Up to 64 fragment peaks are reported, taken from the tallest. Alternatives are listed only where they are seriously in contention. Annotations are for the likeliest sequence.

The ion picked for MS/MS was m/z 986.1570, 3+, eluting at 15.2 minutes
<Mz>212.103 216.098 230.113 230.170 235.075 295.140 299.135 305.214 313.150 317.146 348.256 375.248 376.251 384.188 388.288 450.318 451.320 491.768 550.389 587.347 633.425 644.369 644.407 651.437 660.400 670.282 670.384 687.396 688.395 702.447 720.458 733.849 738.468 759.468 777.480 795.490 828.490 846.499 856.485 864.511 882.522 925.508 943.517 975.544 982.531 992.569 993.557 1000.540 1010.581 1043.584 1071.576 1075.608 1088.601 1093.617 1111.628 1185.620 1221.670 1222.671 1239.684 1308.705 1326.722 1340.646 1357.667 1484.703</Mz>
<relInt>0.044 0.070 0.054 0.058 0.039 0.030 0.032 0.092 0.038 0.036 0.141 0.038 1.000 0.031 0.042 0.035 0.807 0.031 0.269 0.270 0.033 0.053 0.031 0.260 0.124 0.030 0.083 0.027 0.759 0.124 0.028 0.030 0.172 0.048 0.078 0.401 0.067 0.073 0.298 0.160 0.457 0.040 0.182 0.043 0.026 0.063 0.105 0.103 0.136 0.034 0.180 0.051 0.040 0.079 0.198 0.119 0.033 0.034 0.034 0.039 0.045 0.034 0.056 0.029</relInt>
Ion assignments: -
Call: none found

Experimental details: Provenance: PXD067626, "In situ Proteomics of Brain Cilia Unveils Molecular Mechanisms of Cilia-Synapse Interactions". Source organism: Mus musculus. Sample conditions: extract: streptavidin-enriched biotinylated proteins; fraction: fraction 6. Proteolytic enzyme: trypsin. The method of fragmentation was HCD.